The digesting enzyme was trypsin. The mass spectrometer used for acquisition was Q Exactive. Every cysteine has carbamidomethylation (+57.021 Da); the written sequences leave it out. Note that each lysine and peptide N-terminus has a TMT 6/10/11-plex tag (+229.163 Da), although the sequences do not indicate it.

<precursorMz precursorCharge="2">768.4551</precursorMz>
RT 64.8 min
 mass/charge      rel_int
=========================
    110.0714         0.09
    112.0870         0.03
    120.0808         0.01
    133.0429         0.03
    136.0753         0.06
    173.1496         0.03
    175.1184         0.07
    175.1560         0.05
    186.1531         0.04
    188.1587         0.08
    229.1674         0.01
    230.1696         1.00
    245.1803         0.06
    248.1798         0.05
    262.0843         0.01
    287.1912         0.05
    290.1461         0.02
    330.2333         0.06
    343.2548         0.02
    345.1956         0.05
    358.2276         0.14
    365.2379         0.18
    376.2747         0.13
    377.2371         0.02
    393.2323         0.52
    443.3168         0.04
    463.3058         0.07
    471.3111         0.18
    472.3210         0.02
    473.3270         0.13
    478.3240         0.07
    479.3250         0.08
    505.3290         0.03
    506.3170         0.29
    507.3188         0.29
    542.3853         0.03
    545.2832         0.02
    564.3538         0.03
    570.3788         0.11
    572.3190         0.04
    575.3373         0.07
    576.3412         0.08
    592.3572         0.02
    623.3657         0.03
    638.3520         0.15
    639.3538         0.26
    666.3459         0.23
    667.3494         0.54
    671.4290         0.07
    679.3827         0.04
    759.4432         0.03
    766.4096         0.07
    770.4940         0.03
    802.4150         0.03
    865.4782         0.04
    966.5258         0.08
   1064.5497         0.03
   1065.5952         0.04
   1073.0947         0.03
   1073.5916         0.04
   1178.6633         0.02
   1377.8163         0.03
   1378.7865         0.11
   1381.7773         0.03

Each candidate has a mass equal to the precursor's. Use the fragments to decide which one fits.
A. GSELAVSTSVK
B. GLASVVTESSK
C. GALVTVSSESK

The peptide is GALVTVSSESK (C). Count the b and y ions that match: 2 for A, 7 for B and 14 for C.

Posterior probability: 99%
Annotation:
230.1696,whole tag
287.1912,b1
330.2333,a2
358.2276,b2
376.2747,y1
443.3168,a3
463.3058,y2
471.3111,b3
542.3853,a4
570.3788,b4
671.4290,b5
679.3827,y4
759.4432,p-H2O(2+)
766.4096,y5
770.4940,b6
865.4782,y6
966.5258,y7
1065.5952,y8
1073.5916,b9